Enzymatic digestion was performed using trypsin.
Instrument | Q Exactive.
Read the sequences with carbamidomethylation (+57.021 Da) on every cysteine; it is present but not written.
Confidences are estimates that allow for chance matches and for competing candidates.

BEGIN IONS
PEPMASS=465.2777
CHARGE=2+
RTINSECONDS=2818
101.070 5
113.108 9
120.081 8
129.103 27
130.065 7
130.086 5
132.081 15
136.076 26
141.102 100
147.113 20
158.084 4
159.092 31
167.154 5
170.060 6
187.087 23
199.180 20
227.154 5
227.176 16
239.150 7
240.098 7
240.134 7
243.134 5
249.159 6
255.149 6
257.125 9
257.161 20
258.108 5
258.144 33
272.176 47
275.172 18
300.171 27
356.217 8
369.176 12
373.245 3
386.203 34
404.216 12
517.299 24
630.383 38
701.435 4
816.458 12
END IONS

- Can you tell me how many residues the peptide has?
  A total of 7 residues.

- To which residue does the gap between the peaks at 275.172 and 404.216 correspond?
  The residue matching the gap of 129.044 is glutamate (E), residue mass 129.043.

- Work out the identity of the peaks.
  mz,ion
272.176,a2
630.383,y5
386.203,y3-H2O
258.144,y2-NH3
159.092,imm(W)
129.103,y1-H2O
300.171,b2
517.299,y4
199.180,internal LI-CO
257.161,y2-H2O
147.113,y1
275.172,y2
227.176,internal LI
404.216,y3
816.458,y6
356.217,internal LIE
240.098,internal EQ-H2O
130.086,y1-NH3
101.070,imm(Q)
258.108,internal EQ
243.134,internal IE

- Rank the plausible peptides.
  LWLIEQK - near certain, 99%

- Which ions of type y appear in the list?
  y1, y2, y3, y4, y5 and y6.

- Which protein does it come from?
  Pyruvate, phosphate dikinase (HMPREF9195_01616, A0AA87NSD1, Treponema medium), residues 311 to 317; number of other genes with the same peptide: 1.